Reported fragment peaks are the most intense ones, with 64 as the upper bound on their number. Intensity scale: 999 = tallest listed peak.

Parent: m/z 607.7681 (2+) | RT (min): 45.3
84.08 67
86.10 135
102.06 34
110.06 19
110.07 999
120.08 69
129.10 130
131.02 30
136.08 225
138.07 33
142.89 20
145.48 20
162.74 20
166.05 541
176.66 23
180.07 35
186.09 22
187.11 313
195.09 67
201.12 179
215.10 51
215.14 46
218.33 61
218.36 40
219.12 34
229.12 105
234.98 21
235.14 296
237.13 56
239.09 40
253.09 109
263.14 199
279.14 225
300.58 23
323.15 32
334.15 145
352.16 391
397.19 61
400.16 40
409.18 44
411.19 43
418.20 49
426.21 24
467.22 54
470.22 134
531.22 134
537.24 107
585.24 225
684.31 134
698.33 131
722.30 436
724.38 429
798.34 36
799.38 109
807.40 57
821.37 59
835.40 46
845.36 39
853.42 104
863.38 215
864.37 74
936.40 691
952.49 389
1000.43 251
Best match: DVHGQFHDLM[+15.9949] (confidence 99%)
Modifications: oxidation on M10 | Chemical formula: C52H75N15O17S | Mass error: +2.5 ppm | Intensity explained: 61% | Observed mass: 1213.522 Da | Stretches of unproven order: D1-V2
Ions assigned:
84.08 67 none
86.10 135 immonium L/I
102.06 34 y1-64
110.06 19 none
110.07 999 immonium H
120.08 69 immonium F
129.10 130 none
131.02 30 none
136.08 225 none
138.07 33 none
142.89 20 none
145.48 20 none
162.74 20 none
166.05 541 y1
176.66 23 none
180.07 35 none
186.09 22 int. GQ
187.11 313 a2
195.09 67 int. HG
201.12 179 int. DL-28
215.10 51 b2
215.14 46 y2-64
218.33 61 none
218.36 40 none
219.12 34 none
229.12 105 int. DL
234.98 21 none
235.14 296 none
237.13 56 int. VH
239.09 40 none
253.09 109 int. HD
263.14 199 none
279.14 225 y2
300.58 23 none
323.15 32 int. HGQ
334.15 145 b3-18
352.16 391 b3
397.19 61 none
400.16 40 int. FHD
409.18 44 b4
411.19 43 b7^2
418.20 49 none
426.21 24 none
467.22 54 y4-64
470.22 134 int. HGQF
531.22 134 y4
537.24 107 b5
585.24 225 none
684.31 134 b6
698.33 131 none
722.30 436 none
724.38 429 none
798.34 36 none
799.38 109 none
807.40 57 none
821.37 59 b7
835.40 46 none
845.36 39 y7-18
853.42 104 none
863.38 215 y7
864.37 74 none
936.40 691 b8
952.49 389 none
1000.43 251 y8

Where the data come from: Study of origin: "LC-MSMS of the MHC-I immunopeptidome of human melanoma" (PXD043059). Organism: Homo sapiens. Sample details: extract: MHC class I immunoprecipitated peptides. Proteolytic digestion was not part of the sample preparation. Spectrometer: orbitrap.